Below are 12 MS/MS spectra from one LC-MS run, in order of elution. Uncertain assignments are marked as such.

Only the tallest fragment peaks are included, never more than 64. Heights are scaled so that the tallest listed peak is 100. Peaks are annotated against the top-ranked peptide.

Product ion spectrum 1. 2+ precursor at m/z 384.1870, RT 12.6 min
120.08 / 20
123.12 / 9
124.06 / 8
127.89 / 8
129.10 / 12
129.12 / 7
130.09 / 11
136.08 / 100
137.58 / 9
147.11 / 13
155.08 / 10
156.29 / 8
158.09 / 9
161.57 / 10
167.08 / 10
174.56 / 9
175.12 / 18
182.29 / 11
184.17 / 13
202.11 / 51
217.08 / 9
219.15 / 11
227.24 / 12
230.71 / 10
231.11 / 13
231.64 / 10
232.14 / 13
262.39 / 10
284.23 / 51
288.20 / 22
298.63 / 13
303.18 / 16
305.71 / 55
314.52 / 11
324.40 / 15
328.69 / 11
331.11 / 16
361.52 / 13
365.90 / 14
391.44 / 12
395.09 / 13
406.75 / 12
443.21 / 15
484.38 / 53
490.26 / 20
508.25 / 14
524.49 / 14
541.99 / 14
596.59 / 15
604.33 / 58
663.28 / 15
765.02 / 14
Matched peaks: nothing assigned
Possible sequences: unassigned
Neutral mass: 766.359 Da

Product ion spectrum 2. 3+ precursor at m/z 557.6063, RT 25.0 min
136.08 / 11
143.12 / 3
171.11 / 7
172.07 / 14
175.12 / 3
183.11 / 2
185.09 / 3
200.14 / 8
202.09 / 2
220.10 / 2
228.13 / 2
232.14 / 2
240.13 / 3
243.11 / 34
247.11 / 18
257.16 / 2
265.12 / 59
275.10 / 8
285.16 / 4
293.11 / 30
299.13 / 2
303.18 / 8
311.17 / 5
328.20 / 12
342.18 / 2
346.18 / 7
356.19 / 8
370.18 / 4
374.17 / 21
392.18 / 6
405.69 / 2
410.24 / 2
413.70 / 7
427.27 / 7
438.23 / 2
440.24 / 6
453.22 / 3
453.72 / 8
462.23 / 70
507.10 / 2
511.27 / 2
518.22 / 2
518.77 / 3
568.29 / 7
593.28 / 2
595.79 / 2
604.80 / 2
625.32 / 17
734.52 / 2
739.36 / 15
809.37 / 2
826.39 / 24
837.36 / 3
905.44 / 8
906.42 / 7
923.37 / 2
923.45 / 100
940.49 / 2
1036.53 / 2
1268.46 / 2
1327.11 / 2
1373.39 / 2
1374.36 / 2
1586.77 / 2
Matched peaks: nothing assigned
Possible sequences: unknown
Neutral mass: 1669.797 Da

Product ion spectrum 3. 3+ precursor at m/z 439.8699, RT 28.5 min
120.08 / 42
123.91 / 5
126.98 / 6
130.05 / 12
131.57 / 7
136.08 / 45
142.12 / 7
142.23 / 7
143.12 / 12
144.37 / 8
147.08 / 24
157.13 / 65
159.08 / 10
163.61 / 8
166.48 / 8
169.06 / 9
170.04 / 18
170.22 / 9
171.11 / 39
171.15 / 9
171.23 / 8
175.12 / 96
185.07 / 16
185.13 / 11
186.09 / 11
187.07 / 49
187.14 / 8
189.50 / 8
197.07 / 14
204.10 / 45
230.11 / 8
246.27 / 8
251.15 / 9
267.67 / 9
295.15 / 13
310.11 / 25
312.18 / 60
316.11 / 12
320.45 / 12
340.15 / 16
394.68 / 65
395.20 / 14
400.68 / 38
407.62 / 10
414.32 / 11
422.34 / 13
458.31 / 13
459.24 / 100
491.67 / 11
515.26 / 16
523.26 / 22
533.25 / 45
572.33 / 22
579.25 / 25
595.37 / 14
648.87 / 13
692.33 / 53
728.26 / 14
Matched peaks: y_1+ (175.12), y_2+ (312.18), y_3+ (459.24), y_4+ (572.33), b_3+ (310.11), y_2-NH3+ (295.15), b_7-H2O+ (728.26), imm(F) (120.08), imm(Y) (136.08)
Possible sequences: {"DGHYDGTLFHR": "more likely than not, 75%"}
Neutral mass: 1316.588 Da

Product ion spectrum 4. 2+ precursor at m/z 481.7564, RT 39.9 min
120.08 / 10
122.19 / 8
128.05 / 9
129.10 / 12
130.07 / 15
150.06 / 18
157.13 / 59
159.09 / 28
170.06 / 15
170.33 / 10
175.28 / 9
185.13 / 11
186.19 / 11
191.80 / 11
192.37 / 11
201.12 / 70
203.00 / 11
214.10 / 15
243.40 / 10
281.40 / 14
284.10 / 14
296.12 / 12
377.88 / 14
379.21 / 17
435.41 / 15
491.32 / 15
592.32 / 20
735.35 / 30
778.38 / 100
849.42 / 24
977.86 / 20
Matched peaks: y_3+ (379.21), y_5+ (592.32), y_7+ (778.38), y_8+ (849.42), b_2+ (185.13), a_2+ (157.13), imm(F) (120.08)
Possible sequences: {"LAGENVFGR": "highly likely, 85%"}
Calculated monoisotopic mass: 961.4981 Da
Protein match: NADH oxidase (THSYN_09110, A0A2K8U6C3)
Residues: 309-317
Neutral mass: 961.498 Da
Order taken from the database: G3-E4, N5-V6, F7-R9

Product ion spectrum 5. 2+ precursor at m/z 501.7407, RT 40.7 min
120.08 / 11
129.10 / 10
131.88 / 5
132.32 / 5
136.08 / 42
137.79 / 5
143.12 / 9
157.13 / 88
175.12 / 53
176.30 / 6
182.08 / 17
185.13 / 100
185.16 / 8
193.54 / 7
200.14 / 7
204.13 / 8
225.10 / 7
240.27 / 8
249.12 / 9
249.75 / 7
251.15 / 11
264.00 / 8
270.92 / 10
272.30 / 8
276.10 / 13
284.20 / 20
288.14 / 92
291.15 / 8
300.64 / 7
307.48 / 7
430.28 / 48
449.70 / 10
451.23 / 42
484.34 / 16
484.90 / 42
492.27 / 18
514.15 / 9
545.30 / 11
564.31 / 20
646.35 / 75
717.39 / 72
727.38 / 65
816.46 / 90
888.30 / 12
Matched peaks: y_1+ (175.12), y_3+ (451.23), y_4+ (564.31), y_5+ (727.38), b_3+ (276.10), imm(F) (120.08), imm(Y) (136.08)
Possible sequences: {"AGM(ox)YIFER": "more likely than not, 75%"}
Neutral mass: 1001.467 Da

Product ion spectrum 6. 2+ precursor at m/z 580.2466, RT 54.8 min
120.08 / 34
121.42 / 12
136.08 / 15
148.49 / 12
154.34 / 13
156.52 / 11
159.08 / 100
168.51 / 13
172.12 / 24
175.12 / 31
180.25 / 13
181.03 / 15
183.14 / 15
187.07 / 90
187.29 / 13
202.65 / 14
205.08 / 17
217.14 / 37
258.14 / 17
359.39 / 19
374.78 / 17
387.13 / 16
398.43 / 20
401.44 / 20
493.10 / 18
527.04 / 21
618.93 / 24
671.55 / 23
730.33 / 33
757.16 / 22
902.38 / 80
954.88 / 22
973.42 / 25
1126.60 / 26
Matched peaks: y_1+ (175.12), y_5+ (730.33), y_7+ (902.38), y_8+ (973.42), b_2+ (187.07), a_2+ (159.08), imm(F) (120.08), imm(Y) (136.08)
Possible sequences: {"DAAGDFMNYR": "more likely than not, 80%"}
Neutral mass: 1158.479 Da

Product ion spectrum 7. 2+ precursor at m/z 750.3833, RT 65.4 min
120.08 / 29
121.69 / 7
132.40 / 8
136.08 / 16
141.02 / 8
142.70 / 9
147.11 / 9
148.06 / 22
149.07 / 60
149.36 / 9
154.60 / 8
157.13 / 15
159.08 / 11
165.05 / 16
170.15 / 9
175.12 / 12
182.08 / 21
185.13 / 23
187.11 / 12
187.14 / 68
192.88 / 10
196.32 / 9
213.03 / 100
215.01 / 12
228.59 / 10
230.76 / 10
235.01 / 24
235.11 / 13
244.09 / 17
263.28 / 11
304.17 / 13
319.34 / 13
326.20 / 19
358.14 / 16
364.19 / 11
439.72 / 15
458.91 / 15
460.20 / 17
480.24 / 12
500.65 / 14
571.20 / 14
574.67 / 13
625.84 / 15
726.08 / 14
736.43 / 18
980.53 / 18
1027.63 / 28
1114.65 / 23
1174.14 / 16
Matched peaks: nothing assigned
Possible sequences: no peptide assigned
Neutral mass: 1498.752 Da

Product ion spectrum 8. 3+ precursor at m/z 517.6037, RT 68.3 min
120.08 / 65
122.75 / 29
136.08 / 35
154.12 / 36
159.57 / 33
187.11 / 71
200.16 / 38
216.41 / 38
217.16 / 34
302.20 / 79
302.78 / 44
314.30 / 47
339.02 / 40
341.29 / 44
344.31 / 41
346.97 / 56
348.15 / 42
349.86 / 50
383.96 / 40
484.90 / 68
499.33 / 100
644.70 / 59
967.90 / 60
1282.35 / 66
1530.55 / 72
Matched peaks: nothing assigned
Possible sequences: none found
Neutral mass: 1549.789 Da

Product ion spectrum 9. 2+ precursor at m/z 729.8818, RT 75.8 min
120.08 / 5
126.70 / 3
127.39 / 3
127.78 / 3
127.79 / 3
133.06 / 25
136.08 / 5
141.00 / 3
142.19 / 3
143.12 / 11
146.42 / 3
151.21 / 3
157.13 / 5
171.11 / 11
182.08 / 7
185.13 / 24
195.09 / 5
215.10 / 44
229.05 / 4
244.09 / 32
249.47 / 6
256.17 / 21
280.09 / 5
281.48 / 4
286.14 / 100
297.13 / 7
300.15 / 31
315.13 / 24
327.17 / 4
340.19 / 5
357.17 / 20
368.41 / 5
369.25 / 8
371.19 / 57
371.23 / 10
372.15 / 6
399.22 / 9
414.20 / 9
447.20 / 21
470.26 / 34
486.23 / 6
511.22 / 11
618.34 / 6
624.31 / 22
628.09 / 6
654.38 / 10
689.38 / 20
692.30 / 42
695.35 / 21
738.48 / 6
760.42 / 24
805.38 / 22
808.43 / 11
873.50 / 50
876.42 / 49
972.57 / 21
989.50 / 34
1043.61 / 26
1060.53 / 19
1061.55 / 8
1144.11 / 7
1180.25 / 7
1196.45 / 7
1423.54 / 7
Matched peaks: nothing assigned
Possible sequences: none found
Neutral mass: 1457.749 Da
A peptide near this m/z would explain some peaks: GIDQAVIAATEQLK, 2+, precursor 728.90. Ions: b_2+ (171.11), b_3+ (286.14), b_4+ (414.20), y_5+ (618.34), y_6+ (689.38), y_7+ (760.42), y_8+ (873.50), y_9+ (972.57), y_10+ (1043.61)

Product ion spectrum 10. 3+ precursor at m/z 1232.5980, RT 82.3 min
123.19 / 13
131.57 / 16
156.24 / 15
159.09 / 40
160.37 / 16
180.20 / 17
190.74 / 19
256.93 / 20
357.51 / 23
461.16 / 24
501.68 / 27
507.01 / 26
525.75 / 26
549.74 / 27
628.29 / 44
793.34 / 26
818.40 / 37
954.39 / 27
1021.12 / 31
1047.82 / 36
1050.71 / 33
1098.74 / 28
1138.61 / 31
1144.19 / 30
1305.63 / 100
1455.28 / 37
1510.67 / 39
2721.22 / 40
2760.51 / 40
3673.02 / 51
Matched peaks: nothing assigned
Possible sequences: no peptide assigned
Neutral mass: 3694.772 Da

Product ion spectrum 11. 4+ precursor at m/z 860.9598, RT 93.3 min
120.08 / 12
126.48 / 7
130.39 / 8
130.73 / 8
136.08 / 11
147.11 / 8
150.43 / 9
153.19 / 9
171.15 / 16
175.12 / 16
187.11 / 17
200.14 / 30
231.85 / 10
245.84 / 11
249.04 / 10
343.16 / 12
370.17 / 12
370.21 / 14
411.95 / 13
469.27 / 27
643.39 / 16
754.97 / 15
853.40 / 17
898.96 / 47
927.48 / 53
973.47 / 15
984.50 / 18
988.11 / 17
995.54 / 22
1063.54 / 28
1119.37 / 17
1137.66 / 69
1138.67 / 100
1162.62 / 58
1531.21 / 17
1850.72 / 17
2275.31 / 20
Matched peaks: y_1+ (175.12), y_9+ (995.54), y_18++ (898.96), y_19++ (927.48), y_20++ (984.50), b_10+ (853.40), b_12+ (1063.54), int. GALQ (370.21)
Possible sequences: {"AGPDDVLGGAPLVVLVNGGSASASEIVAGALQDHKR": "about even, 60%"}
Neutral mass: 3439.810 Da

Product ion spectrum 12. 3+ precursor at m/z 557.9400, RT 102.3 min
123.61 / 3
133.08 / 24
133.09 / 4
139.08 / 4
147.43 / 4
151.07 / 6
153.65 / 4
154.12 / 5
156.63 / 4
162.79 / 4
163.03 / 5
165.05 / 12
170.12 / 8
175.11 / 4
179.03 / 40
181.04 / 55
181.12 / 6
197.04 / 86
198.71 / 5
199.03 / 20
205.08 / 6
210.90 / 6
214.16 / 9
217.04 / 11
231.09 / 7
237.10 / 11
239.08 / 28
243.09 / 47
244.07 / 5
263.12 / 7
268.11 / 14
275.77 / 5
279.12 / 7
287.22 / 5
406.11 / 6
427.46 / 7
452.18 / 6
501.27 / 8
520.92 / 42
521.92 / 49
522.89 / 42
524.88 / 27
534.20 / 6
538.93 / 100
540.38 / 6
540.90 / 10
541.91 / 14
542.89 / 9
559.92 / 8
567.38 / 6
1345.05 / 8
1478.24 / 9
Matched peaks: nothing assigned
Possible sequences: no reliable match
Neutral mass: 1670.798 Da

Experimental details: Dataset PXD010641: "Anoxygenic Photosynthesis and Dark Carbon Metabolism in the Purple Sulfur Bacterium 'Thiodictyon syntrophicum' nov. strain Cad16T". The sample analysed here came from Candidatus Thiodictyon syntrophicum str. Cad16. The sample: strain: Cad16T; genome: GCA_002813775.1; material: cells from in situ dialysis bag culture; medium: autotrophic Pfennig's medium II; setting: Lake Cadagno chemocline, in situ. The enzyme used for digestion was trypsin. Precursors were fragmented using HCD; instrument: Q Exactive.